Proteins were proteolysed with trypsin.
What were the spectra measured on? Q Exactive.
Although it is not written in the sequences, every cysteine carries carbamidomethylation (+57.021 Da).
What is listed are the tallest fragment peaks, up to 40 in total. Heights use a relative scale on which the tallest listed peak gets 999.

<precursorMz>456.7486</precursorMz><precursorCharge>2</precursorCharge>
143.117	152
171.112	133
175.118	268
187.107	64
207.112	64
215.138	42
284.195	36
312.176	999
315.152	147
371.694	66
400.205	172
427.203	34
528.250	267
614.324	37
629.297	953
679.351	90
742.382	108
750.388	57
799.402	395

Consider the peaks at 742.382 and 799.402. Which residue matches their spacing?
Delta = 57.020; match: glycine (G) (residue mass 57.021).

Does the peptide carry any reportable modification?
Modifications to report: none.

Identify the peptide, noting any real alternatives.
LGITTDHR (confident)

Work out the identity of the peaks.
143.12 a2
171.11 b2
175.12 y1
215.14 int IT
284.20 b3
312.18 y2
315.15 y5 2+
371.69 y6 2+
400.21 y7 2+
427.20 y3
528.25 y4
629.30 y5
742.38 y6
799.40 y7

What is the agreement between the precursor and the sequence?
The m/z calculates to 456.7485, so the error is +0.2 ppm.

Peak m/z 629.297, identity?
The identity of the m/z 629.297 peak is y5: the last 5 residues (TTDHR), charge 1+.